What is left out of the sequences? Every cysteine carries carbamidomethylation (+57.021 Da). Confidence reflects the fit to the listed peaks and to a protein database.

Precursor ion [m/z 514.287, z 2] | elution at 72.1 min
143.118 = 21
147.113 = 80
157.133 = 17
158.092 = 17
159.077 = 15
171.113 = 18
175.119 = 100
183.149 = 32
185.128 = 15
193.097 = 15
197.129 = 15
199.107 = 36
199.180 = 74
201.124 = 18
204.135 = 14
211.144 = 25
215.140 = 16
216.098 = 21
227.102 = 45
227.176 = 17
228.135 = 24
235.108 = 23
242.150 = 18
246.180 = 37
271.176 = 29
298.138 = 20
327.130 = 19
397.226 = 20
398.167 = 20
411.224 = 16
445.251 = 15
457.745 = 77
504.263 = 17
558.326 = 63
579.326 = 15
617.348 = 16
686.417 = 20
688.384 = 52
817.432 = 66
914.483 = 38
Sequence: LPEAIEEVK
Conf.: 0.99
Elemental formula: C46H78N10O16 | Calculated monoisotopic mass: 1026.5597 Da | Explained intensity: 39% | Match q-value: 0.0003 | Observed mass: 1026.559 Da | Order taken from the database: none
Fragment annotation: 147.113: y1; 183.149: a2; 211.144: b2; 246.180: y2; 298.138: internal PEA; 411.224: b4; 457.745: y8²⁺; 504.263: y4; 617.348: y5; 688.384: y6; 817.432: y7; 914.483: y8

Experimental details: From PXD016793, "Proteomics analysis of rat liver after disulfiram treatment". Sampled organism(s): Rattus norvegicus. Conditions of this sample: strain: Sprague-Dawley; material: liver; treatment: disulfiram; dose: 100 mg/kg body weight; medium: standard diet; time: 12 weeks. Proteolysis: trypsin. Instrument and fragmentation method: Q Exactive, HCD.